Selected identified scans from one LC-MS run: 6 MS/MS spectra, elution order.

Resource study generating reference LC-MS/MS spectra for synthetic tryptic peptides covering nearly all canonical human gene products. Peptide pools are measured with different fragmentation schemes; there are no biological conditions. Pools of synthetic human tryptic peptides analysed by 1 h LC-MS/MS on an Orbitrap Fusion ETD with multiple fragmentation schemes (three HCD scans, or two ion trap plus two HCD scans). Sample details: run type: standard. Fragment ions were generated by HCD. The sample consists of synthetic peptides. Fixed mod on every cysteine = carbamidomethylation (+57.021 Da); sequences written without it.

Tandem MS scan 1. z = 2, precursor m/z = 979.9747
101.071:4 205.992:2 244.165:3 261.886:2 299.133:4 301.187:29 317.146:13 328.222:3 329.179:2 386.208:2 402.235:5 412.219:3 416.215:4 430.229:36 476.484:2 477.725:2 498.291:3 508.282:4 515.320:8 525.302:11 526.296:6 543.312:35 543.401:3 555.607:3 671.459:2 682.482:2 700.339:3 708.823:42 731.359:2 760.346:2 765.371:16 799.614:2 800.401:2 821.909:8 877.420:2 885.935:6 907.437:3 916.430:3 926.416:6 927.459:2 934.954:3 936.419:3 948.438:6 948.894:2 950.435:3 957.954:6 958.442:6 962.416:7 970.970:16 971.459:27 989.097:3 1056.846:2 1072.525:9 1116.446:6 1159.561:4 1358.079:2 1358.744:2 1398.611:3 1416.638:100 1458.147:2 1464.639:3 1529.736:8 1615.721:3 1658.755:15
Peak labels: 244.165 = y2 +PK, 301.187 = y3 +G, 416.215 = y4 +D, 760.346 = y7 +QSE, 1072.525 = y10 +PSK, 1159.561 = y11 +S, 1416.638 = y13 +PC, 708.823 = y13++, 1529.736 = y14 +L, 765.371 = y14++, 821.909 = y15++ +L, 885.935 = y16++ +Q, 317.146 = b3 +TSQ, 430.229 = b4 +L, 543.312 = b5 +L, 800.401 = b7 +PC, 1658.755 = b15, 958.442 = y9-NH3, 1398.611 = y13-H2O, 877.420 = y16-NH3++, 299.133 = b3-H2O, 412.219 = b4-H2O, 525.302 = b5-H2O, 402.235 = a4, 515.320 = a5, 970.970 = precursor-H2O++, 971.459 = precursor-NH3++, 329.179 = internal SQL, 101.071 = imm Q
Sequence: TSQLLPCSPSKQSEDGPK
Estimated confidence: 0.99
Close rivals: none
Mass error: -3.4 ppm | Explained intensity: 80% | Backbone bonds with an ion: 10 of 17 | Order taken from the database: T1-S2, P6-C7, P9-K11, Q12-E14, P17-K18

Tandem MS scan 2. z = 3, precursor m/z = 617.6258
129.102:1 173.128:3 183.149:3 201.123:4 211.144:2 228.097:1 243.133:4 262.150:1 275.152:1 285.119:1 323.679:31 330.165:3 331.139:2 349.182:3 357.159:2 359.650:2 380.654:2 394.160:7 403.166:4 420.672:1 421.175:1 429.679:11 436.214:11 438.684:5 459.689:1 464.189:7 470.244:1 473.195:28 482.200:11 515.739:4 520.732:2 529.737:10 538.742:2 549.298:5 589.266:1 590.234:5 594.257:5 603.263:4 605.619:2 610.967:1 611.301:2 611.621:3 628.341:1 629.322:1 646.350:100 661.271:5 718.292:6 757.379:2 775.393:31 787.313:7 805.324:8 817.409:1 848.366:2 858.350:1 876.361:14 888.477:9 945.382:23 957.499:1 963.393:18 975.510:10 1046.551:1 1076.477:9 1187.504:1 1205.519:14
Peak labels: 262.150 = y2 +SR, 349.182 = y3 +S, 436.214 = y4 +S, 549.298 = y5 +L, 275.152 = y5++, 646.350 = y6 +P, 323.679 = y6++, 775.393 = y7 +E, 888.477 = y8 +L, 975.510 = y9 +S, 1046.551 = y10 +A, 590.234 = b5, 661.271 = b6 +A, 331.139 = b6++, 718.292 = b7 +G, 359.650 = b7++, 805.324 = b8 +S, 403.166 = b8++, 876.361 = b9 +A, 438.684 = b9++, 963.393 = b10 +S, 482.200 = b10++, 1076.477 = b11 +L, 538.742 = b11++, 1205.519 = b12 +E, 603.263 = b12++, 628.341 = y6-H2O, 629.322 = y6-NH3, 757.379 = y7-H2O, 957.499 = y9-H2O, 787.313 = b8-H2O, 394.160 = b8-H2O++, 858.350 = b9-H2O, 429.679 = b9-H2O++, 945.382 = b10-H2O, 473.195 = b10-H2O++, 529.737 = b11-H2O++, 1187.504 = b12-H2O, 594.257 = b12-H2O++, 848.366 = a9, 611.621 = precursor-H2O+++, 173.128 = internal SL-CO, 183.149 = internal PL-CO, 201.123 = internal SL, 211.144 = internal PL, 243.133 = internal LE, 330.165 = internal SLE
Sequence: RGCSEAGSASLEPLSSSR
Estimated confidence: 0.99
Close rivals: none
Mass error: -1.8 ppm | Explained intensity: 93% | Backbone bonds with an ion: 12 of 17 | Order taken from the database: R1-E5, S17-R18

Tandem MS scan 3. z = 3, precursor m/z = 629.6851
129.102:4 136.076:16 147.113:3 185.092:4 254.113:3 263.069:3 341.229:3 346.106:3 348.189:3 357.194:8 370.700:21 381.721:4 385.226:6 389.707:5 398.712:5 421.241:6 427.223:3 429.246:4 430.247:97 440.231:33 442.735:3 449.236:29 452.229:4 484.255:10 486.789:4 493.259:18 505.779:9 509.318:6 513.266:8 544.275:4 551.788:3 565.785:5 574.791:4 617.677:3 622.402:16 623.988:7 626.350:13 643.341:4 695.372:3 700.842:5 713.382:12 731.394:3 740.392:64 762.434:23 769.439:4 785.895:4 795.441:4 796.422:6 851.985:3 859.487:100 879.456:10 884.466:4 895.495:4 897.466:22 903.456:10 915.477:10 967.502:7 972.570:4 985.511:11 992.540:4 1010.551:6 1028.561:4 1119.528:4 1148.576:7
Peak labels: 147.113 = y1 +K, 762.434 = y7, 381.721 = y7++, 859.487 = y8 +P, 430.247 = y8++, 972.570 = y9 +L, 486.789 = y9++, 795.441 = y15++, 851.985 = y16++ +I, 895.495 = y17++ +S, 185.092 = b2 +PS, 513.266 = b5 +ISQ, 626.350 = b6 +I, 713.382 = b7 +S, 915.477 = b9 +TT, 1028.561 = b10 +L, 129.102 = y1-H2O, 421.241 = y8-H2O++, 695.372 = b7-H2O, 796.422 = b8-H2O, 897.466 = b9-H2O, 1010.551 = b10-H2O
Sequence: PSISQISTTLPPTTSTKK
Estimated confidence: 0.99
Close rivals: none
Mass error: -1.4 ppm | Explained intensity: 48% | Backbone bonds with an ion: 10 of 17 | Order taken from the database: S4-Q5, P12-K17

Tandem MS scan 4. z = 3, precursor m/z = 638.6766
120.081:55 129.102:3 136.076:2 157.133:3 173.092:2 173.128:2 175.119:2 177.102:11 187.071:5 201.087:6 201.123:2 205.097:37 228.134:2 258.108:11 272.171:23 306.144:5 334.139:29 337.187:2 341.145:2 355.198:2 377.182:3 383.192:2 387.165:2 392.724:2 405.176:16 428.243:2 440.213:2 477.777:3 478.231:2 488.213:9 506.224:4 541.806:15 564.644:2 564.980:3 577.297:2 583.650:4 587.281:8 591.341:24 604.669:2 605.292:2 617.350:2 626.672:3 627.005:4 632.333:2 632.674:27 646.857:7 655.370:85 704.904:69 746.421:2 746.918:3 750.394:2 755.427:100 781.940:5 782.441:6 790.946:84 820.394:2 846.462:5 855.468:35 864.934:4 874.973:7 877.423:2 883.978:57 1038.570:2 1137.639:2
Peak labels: 175.119 = y1 +R, 272.171 = y2 +P, 392.724 = y7++, 428.243 = y8++ +A, 477.777 = y9++ +V, 541.806 = y10++ +Q, 591.341 = y11++ +V, 655.370 = y12++ +Q, 704.904 = y13++ +V, 755.427 = y14++ +T, 790.946 = y15++ +A, 883.978 = y17++ +GE, 205.097 = b2 +FG, 334.139 = b3 +E, 405.176 = b4 +A, 506.224 = b5 +T, 605.292 = b6 +V, 646.857 = y12-NH3++, 746.421 = y14-H2O++, 746.918 = y14-NH3++, 781.940 = y15-H2O++, 846.462 = y16-H2O++, 874.973 = y17-H2O++, 387.165 = b4-H2O, 488.213 = b5-H2O, 587.281 = b6-H2O, 177.102 = a2, 306.144 = a3, 377.182 = a4, 478.231 = a5, 577.297 = a6, 632.674 = precursor-H2O+++, 173.092 = internal AT, 173.128 = internal TV-CO, 187.071 = internal GE, 201.087 = internal EA, 201.123 = internal TV, 228.134 = internal VQ, 258.108 = internal GEA, 120.081 = imm F, 782.441 = y15-H2O++ iso1
Sequence: FGEATVQVQVAGLGREPR
Estimated confidence: 0.99
Close rivals: none
Mass error: -2.1 ppm | Explained intensity: 89% | Backbone bonds with an ion: 13 of 17 | Order taken from the database: G12-E16

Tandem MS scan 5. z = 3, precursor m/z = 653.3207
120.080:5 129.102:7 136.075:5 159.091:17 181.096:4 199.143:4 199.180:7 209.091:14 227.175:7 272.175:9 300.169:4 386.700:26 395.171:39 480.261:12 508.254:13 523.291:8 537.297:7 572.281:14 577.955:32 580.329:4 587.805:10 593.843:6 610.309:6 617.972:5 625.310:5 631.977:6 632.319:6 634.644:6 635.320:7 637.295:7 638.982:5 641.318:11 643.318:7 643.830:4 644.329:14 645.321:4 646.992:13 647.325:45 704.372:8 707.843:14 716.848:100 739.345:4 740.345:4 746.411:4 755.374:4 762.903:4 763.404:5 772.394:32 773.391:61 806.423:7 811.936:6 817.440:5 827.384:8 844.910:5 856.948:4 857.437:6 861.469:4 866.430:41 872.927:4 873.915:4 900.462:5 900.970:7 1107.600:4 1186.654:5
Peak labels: 704.372 = y7, 817.440 = y8 +L, 523.291 = y10++ +EV, 587.805 = y11++ +E, 716.848 = y13++ +EE, 773.391 = y14++ +L, 866.430 = y15++ +W, 577.955 = y15+++, 610.309 = y16+++ +P, 129.102 = y1-H2O, 643.318 = y12-H2O++, 707.843 = y13-H2O++, 209.091 = b2-H2O, 395.171 = b3-H2O, 508.254 = b4-H2O, 637.295 = b5-H2O, 647.325 = precursor-H2O+++, 272.175 = internal WL-CO, 300.169 = internal WL, 159.091 = imm W
Sequence: EPWLEEEEVLGSGRAEK
Estimated confidence: 0.90
Close rivals: none
Mass error: -1.3 ppm | Explained intensity: 59% | Backbone bonds with an ion: 8 of 16 | Order taken from the database: E8-V9, G11-K17

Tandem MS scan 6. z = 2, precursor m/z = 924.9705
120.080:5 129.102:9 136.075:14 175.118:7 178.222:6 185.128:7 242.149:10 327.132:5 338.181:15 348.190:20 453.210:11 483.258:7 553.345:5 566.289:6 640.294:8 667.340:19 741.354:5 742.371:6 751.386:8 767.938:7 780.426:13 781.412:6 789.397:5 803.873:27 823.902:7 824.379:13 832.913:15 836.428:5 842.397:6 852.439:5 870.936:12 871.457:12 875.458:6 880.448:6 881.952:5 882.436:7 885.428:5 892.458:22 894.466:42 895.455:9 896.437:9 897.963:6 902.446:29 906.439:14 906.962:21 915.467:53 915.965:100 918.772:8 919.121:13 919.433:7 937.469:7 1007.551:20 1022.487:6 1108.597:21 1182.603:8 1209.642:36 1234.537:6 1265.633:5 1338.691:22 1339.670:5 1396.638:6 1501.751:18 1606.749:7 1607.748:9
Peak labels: 175.118 = y1 +R, 338.181 = y2 +Y, 453.210 = y3 +D, 566.289 = y4 +L, 667.340 = y5 +T, 780.426 = y6 +L, 894.466 = y7 +N, 1007.551 = y8 +L, 1108.597 = y9 +T, 1209.642 = y10 +T, 1338.691 = y11 +E, 1501.751 = y12 +Y, 751.386 = y12++, 832.913 = y13++ +Y, 185.128 = b2 +LA, 348.190 = b3 +Y, 640.294 = b5 +YE, 741.354 = b6 +T, 842.397 = b7 +T, 1182.603 = b10 +LNL, 742.371 = y12-H2O++, 823.902 = y13-H2O++, 824.379 = b7-H2O, 937.469 = b8-H2O, 1265.633 = b11-H2O, 915.965 = precursor-H2O++, 327.132 = internal YY, 136.075 = imm Y
Sequence: LAYYETTLNLTLDYR
Estimated confidence: 0.99
Close rivals: none
Mass error: -2.2 ppm | Explained intensity: 55% | Backbone bonds with an ion: 13 of 14 | Order taken from the database: L1-A2